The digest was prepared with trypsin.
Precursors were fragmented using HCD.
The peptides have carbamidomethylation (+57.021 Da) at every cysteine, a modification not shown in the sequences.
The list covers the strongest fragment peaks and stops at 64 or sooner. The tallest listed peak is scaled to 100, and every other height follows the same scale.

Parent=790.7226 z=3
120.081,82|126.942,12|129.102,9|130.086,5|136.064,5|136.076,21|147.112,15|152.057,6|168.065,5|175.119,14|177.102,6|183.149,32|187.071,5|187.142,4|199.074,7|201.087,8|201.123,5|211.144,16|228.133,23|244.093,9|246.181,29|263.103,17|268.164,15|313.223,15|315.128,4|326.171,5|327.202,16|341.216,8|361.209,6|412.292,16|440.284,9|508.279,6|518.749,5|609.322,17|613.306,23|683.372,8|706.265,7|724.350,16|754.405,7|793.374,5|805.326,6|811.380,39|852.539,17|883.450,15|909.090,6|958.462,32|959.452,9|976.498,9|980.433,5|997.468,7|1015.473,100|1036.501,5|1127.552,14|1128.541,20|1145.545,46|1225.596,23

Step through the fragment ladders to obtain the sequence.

The precursor ion (m/z 790.7226, charge 3+) has a neutral mass of 2369.146 Da.

y series, reading in from the C-terminus, initial value water plus a proton (19.018):
y1 147.112: +128.094 = K
y2 246.181: +99.069 = V
y3 361.209: +115.028 = D
y4 508.279: +147.070 = F
y5 609.322: +101.043 = T
y6 724.350: +115.028 = D
y7 811.380: +87.030 = S
y8 958.462: +147.082 = F
y9 1015.473: +57.011 = G
y10 1128.541: +113.068 = L/I
y11 1225.596: +97.055 = P
The whole peptide (MH+) lies 1144.56 above the last y ion, matching a gap, not read here

The b series is read from the N-terminus and starts from a proton (1.007):
b? 228.133: +227.126 = tentatively A + R, or L/I + N, or Q + V, order unknown
b? 341.216: +113.083 = L/I
b? 440.284: +99.068 = V
b? 683.372: +243.088 = tentatively D + Q, or E + N, or G + W, order unknown
b? 754.405: +71.033 = A
b? 883.450: +129.045 = E
b? 1145.545: +262.095 = tentatively D + F, or M + M, order unknown

Together the steps give [gap 227.126]LV[gap 243.088]AE[gap 262.095]PLGFSDTFDVK, with each open stretch written as its mass. L = Leu or Ile.

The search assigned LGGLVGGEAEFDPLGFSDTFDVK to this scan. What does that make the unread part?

- LGG: calculated 227.127, observed 227.126
- GGE: calculated 243.086, observed 243.088
- FD: calculated 262.095, observed 262.095
The peptide's calculated mass is 2369.143 Da.

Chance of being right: 0.99
Marked peaks: y1 147.112, y2 246.181, y3 361.209, y4 508.279, y5 609.322, y6 724.350, y7 811.380, y8 958.462, y9 1015.473, y10 1128.541, y11 1225.596, y11++ 613.306, b3 228.133, b4 341.216, b5 440.284, b8 683.372, b9 754.405, b10 883.450, b12 1145.545, y1-H2O 129.102, y1-NH3 130.086, y7-H2O 793.374, y9-H2O 997.468, b12-H2O 1127.552, a4 313.223, a5 412.292, int(PL-CO) 183.149, int(GE) 187.071, int(EA) 201.087, int(PL) 211.144, int(GGE) 244.093, int(FD) 263.103, int(PLG) 268.164, int(GGEA) 315.128, int(DPL) 326.171, int(GGLV) 327.202, imm(F) 120.081